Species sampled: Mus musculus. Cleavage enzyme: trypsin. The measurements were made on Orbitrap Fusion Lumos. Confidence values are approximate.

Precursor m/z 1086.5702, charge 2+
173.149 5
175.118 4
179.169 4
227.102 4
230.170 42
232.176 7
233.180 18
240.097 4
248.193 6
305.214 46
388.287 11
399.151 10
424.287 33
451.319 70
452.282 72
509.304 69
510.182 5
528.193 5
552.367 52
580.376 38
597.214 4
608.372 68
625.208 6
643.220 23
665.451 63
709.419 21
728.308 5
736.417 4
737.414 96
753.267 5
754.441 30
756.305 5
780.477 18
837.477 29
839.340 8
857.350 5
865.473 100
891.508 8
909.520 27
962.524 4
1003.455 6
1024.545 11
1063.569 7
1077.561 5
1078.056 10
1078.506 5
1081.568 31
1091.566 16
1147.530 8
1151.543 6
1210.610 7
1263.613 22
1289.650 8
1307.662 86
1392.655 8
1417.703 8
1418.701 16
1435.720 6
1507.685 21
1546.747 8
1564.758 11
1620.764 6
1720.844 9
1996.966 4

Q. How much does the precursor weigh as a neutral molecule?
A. 2171.126 Da, from (m/z − 1.00728) × 2.

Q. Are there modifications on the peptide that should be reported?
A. Yes, list a TMTpro tag on the N-terminus and a TMTpro tag on K14.

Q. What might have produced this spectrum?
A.
1) [TMTpro]-FGVEQPEGDEDLTK[TMTpro]	99%

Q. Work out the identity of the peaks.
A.
227.102 → internal PE
305.214 → cleaved tag
399.151 → internal PEGD
424.287 → a1
451.319 → y1
452.282 → b1
509.304 → b2
528.193 → internal PEGDE
552.367 → y2
580.376 → a3
608.372 → b3
643.220 → internal PEGDED
665.451 → y3
709.419 → a4
737.414 → b4
780.477 → y4
837.477 → a5
865.473 → b5
891.508 → y5-H2O
909.520 → y5
962.524 → b6
1024.545 → y6
1063.569 → a7
1077.561 → precursor-H2O^2
1078.056 → precursor-NH3^2
1081.568 → y7
1091.566 → b7
1210.610 → y8
1263.613 → b9
1289.650 → y9-H2O
1307.662 → y9
1392.655 → b10
1417.703 → y10-H2O
1418.701 → y10-NH3
1435.720 → y10
1507.685 → b11
1546.747 → y11-H2O
1564.758 → y11
1620.764 → b12
1720.844 → y13

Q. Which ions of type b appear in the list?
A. b1, b2, b3, b4, b5, b6, b7, b9, b10, b11 and b12.

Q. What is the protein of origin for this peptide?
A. DNA-directed RNA polymerase II subunit RPB1 (Polr2a, P08775), residues 164 to 177.